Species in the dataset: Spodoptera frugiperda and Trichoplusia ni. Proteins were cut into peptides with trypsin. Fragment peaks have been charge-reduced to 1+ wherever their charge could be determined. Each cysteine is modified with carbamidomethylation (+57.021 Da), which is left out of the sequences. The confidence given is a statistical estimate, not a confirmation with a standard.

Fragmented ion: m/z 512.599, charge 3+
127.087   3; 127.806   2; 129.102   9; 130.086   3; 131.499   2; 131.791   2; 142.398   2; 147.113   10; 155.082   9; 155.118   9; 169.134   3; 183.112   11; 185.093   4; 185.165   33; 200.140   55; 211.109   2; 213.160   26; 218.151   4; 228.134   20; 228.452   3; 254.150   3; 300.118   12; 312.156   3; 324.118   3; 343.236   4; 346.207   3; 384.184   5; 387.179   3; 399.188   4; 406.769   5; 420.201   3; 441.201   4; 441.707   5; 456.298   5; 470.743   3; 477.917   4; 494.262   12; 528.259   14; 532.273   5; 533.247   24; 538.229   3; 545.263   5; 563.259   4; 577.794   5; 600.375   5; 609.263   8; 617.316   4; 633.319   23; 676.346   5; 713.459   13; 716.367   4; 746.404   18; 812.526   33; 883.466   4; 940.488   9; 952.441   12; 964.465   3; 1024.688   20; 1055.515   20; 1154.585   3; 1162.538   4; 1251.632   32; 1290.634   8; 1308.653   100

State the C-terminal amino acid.
That is lysine (K).

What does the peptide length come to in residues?
It contains 15 residues.

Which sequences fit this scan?
#1 NLGPVN[Deamidated]GHLTGEQAK: 0.99

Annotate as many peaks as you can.
1308.653 (y13), 200.140 (a2), 1251.632 (y12), 633.319 (y6), 1055.515 (y10), 228.134 (b2), 746.404 (y7), 528.259 (y10 2+), 147.113 (y1), 940.488 (y9), 129.102 (y1-H2O), 155.082 (internal GP), 1290.634 (y13-H2O), 532.273 (y5), 577.794 (y11 2+), 218.151 (y2), 883.466 (y8), 617.316 (y12-H2O 2+), 1154.585 (y11), 470.743 (y9 2+), 254.150 (internal GPV), 346.207 (y3), 127.087 (internal GP-CO), 130.086 (y1-NH3), 387.179 (b8-NH3 2+), 312.156 (internal PVN[Deamidated]), 211.109 (b2-NH3)